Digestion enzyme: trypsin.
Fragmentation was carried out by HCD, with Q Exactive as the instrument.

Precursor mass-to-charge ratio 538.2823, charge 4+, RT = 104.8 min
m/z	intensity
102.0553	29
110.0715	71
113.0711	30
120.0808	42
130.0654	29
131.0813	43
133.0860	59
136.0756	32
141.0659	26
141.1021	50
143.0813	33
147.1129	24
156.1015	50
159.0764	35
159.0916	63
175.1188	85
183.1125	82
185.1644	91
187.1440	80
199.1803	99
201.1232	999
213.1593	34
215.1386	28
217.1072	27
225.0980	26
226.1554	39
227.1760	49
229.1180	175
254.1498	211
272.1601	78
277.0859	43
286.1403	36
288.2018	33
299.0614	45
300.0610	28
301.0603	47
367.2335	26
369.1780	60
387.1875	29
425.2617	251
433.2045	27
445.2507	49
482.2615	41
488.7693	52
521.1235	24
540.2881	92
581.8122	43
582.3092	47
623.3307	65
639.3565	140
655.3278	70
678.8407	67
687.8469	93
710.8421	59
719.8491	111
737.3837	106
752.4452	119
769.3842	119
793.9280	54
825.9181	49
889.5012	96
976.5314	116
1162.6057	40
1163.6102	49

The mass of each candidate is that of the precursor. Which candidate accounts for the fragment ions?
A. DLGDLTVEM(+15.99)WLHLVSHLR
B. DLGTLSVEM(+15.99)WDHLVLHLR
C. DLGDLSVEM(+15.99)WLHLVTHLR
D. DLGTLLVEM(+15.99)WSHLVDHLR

DLGTLLVEM(+15.99)WSHLVDHLR, listed as D. The number of matched b and y ions is 5 for A, 7 for B, 5 for C and 19 for D.

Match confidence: 99%
Fragment ions: 175.12 (y1), 288.20 (y2), 425.26 (y3), 540.29 (y4), 639.36 (y5), 752.45 (y6), 889.50 (y7), 445.25 (y7(2+)), 976.53 (y8), 488.77 (y8(2+)), 1162.61 (y9), 581.81 (y9(2+)), 655.33 (y10(2+)), 719.85 (y11(2+)), 769.38 (y12(2+)), 825.92 (y13(2+)), 229.12 (b2), 286.14 (b3), 387.19 (b4), 623.33 (y10-CH4SO(2+)), 687.85 (y11-CH4SO(2+)), 710.84 (y11-H2O(2+)), 737.38 (y12-CH4SO(2+)), 793.93 (y13-CH4SO(2+)), 369.18 (b4-H2O), 482.26 (b5-H2O), 201.12 (a2), 131.08 (internal GT-CO), 141.07 (internal GT-H2O), 159.08 (internal GT), 185.16 (internal LV-CO), 187.14 (internal TL-CO), 199.18 (internal LL-CO), 213.16 (internal LV), 215.14 (internal TL), 225.10 (internal SH), 227.18 (internal LL), 254.15 (internal LGT-H2O), 272.16 (internal LGT), 277.09 (internal EM(+15.99)), 102.06 (E immonium), 110.07 (H immonium), 159.09 (W immonium), 582.31 (y9(2+) M+1), 1163.61 (y9 M+1)